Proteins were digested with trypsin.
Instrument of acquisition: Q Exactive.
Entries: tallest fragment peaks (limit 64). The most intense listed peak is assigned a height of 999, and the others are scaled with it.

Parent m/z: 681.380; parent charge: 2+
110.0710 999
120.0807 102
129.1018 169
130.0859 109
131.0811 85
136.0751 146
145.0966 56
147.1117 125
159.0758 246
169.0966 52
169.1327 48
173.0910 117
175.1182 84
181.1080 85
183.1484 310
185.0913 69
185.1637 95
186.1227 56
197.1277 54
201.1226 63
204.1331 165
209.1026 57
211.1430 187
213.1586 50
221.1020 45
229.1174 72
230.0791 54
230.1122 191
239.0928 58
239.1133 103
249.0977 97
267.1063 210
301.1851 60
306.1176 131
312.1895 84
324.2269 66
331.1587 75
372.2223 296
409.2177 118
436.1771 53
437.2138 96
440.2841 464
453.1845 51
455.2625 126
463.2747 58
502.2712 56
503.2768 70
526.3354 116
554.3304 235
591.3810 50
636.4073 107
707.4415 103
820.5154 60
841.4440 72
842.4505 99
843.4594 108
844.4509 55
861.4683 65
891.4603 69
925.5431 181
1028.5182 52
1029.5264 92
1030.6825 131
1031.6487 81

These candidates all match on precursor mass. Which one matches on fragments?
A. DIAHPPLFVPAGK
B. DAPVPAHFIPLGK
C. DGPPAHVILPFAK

Choice A, DIAHPPLFVPAGK.

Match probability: 99%
Identified fragments: immonium H 110.0710; immonium F 120.0807; y1-H2O 129.1018; y1-NH3 130.0859; y1 147.1117; y2-H2O 186.1227; a2 201.1226; y2 204.1331; b2 229.1174; y4 372.2223; a4 409.2177; b4 437.2138; int. PPLF 455.2625; y9++ 463.2747; int. PPLFV 554.3304; b8 891.4603; y9 925.5431
Probable second peptide in the scan: SAATPLLAPVPPVK (2+), giving b2 159.0758; b3 230.1122; b4 331.1587; y4 440.2841; y6 636.4073; y7 707.4415